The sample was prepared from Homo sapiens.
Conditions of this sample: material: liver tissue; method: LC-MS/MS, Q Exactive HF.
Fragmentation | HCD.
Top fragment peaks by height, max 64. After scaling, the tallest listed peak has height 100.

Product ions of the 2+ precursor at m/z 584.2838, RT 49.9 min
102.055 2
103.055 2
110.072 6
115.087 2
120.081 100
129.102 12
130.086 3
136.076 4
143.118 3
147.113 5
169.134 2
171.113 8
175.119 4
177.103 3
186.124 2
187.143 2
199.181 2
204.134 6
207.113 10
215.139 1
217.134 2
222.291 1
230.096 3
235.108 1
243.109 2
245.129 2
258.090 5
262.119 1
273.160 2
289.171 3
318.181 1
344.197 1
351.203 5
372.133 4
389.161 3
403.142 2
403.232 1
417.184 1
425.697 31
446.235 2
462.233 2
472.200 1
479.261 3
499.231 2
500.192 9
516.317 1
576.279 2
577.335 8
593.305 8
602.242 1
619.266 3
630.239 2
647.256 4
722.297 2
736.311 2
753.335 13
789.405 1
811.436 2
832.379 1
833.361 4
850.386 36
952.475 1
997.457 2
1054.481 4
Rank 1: LGFPC(+57.02)NQFGK
How sure: very strong
Next best: n/a
Calculated mass: 1166.5543 Da
Mass error: -1.0 ppm
Intensity explained: 78%
Backbone bonds with an ion: 9 of 9
Precursor neutral mass: 1166.553 Da
Matched peaks: 120.081 immonium F; 129.102 y1-H2O; 130.086 y1-NH3; 143.118 a2; 147.113 y1; 171.113 b2; 186.124 y2-H2O; 204.134 y2; 217.134 int FP-CO; 230.096 int PC(+57.02)-CO; 243.109 int NQ; 245.129 int FP; 258.090 int PC(+57.02); 318.181 b3; 351.203 y3; 372.133 int PC(+57.02)N; 403.142 int C(+57.02)NQ; 417.184 y7-NH3 2+; 425.697 y7 2+; 462.233 y4-NH3; 479.261 y4; 499.231 y8 2+; 500.192 int PC(+57.02)NQ; 576.279 y5-NH3; 593.305 y5; 647.256 int PC(+57.02)NQF; 736.311 y6-NH3; 753.335 y6; 833.361 y7-NH3; 850.386 y7; 997.457 y8; 1054.481 y9